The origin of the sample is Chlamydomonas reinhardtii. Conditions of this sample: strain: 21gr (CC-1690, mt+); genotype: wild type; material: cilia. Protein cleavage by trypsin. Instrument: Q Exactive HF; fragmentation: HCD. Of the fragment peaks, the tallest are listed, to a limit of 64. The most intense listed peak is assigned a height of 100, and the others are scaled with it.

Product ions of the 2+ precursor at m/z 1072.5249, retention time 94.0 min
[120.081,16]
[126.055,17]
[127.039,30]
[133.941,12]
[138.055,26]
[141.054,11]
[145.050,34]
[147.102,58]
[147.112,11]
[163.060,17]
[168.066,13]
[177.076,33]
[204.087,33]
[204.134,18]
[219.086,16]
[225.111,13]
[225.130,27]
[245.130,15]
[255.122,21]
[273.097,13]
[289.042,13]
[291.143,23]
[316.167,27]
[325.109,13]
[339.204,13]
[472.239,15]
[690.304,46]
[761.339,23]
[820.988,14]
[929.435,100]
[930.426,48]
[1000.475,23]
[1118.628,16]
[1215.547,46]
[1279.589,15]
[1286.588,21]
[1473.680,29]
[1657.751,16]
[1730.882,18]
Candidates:
1) LMAATALDAAGSAAPAAGGEGGEGK: 0.90
Monoisotopic mass: 2143.0215 Da | Precursor mass error: +6.4 ppm | Intensity explained: 35% | Bonds covered: 10 of 24 | Protein's organism: Chlamydomonas reinhardtii | Measured neutral mass: 2143.035 Da
Fragment ions:
[120.081,16] "n/a"
[126.055,17] "n/a"
[127.039,30] "n/a"
[133.941,12] "n/a"
[138.055,26] "n/a"
[141.054,11] "n/a"
[145.050,34] "n/a"
[147.102,58] "n/a"
[147.112,11] "y1"
[163.060,17] "n/a"
[168.066,13] "n/a"
[177.076,33] "n/a"
[204.087,33] "n/a"
[204.134,18] "y2"
[219.086,16] "n/a"
[225.111,13] "n/a"
[225.130,27] "n/a"
[245.130,15] "b2"
[255.122,21] "n/a"
[273.097,13] "n/a"
[289.042,13] "n/a"
[291.143,23] "n/a"
[316.167,27] "b3"
[325.109,13] "n/a"
[339.204,13] "n/a"
[472.239,15] "n/a"
[690.304,46] "y8"
[761.339,23] "y9"
[820.988,14] "n/a"
[929.435,100] "y11"
[930.426,48] "n/a"
[1000.475,23] "y12"
[1118.628,16] "n/a"
[1215.547,46] "y15"
[1279.589,15] "n/a"
[1286.588,21] "y16"
[1473.680,29] "n/a"
[1657.751,16] "n/a"
[1730.882,18] "n/a"